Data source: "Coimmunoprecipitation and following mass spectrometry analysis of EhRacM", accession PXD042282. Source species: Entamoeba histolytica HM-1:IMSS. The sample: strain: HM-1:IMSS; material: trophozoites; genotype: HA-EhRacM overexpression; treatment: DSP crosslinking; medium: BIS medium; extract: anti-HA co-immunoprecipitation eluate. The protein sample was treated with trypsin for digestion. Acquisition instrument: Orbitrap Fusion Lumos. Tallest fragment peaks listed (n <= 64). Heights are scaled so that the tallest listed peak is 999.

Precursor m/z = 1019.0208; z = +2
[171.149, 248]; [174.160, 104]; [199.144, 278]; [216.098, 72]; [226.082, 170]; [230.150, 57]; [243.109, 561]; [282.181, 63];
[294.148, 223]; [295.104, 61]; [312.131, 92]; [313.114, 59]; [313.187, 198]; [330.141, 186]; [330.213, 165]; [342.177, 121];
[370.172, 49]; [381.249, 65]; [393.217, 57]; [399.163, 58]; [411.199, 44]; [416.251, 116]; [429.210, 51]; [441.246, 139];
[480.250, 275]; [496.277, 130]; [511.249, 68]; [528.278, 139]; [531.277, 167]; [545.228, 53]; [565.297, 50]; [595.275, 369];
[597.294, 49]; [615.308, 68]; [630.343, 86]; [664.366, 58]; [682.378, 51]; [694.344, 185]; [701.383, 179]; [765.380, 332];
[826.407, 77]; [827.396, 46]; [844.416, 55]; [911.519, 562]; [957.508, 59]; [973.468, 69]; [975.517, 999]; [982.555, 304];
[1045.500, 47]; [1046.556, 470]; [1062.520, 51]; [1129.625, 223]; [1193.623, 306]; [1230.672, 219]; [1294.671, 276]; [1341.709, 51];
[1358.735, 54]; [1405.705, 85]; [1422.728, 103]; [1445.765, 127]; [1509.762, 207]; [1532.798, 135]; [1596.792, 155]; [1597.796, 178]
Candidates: {"VVNQSSQTFAPIAVDSVM(ox)K": "99%"}
Modified residues: oxidation on M18
Elemental formula: C88H145N23O30S
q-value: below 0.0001
Source protein: T-complex protein 1 subunit delta (EHI_114120, C4M419)
Residues: 167-185
Species: Entamoeba histolytica
Observed mass: 2036.027 Da
Ions assigned:
[171.149, 248] a2; [174.160, 104] ?; [199.144, 278] b2; [216.098, 72] int. QS; [226.082, 170] ?; [230.150, 57] y2-CH4SO; [243.109, 561] int. NQ; [282.181, 63] int. API;
[294.148, 223] y2; [295.104, 61] ?; [312.131, 92] int. NQS-H2O; [313.114, 59] ?; [313.187, 198] b3; [330.141, 186] int. NQS; [330.213, 165] ?; [342.177, 121] int. VNQ;
[370.172, 49] ?; [381.249, 65] int. PIAV; [393.217, 57] y3; [399.163, 58] ?; [411.199, 44] ?; [416.251, 116] y4-CH4SO; [429.210, 51] int. VNQS; [441.246, 139] b4;
[480.250, 275] y4; [496.277, 130] int. PIAVD; [511.249, 68] b5-NH3; [528.278, 139] b5; [531.277, 167] y5-CH4SO; [545.228, 53] ?; [565.297, 50] ?; [595.275, 369] y5;
[597.294, 49] b6-H2O; [615.308, 68] b6; [630.343, 86] y6-CH4SO; [664.366, 58] ?; [682.378, 51] ?; [694.344, 185] y6; [701.383, 179] y7-CH4SO; [765.380, 332] y7;
[826.407, 77] b8-H2O; [827.396, 46] b8-NH3; [844.416, 55] b8; [911.519, 562] y9-CH4SO; [957.508, 59] y9-H2O; [973.468, 69] b9-H2O; [975.517, 999] y9; [982.555, 304] y10-CH4SO;
[1045.500, 47] b10-NH3; [1046.556, 470] y10; [1062.520, 51] b10; [1129.625, 223] y11-CH4SO; [1193.623, 306] y11; [1230.672, 219] y12-CH4SO; [1294.671, 276] y12; [1341.709, 51] ?;
[1358.735, 54] y13-CH4SO; [1405.705, 85] y13-NH3; [1422.728, 103] y13; [1445.765, 127] y14-CH4SO; [1509.762, 207] y14; [1532.798, 135] y15-CH4SO; [1596.792, 155] y15; [1597.796, 178] y15+i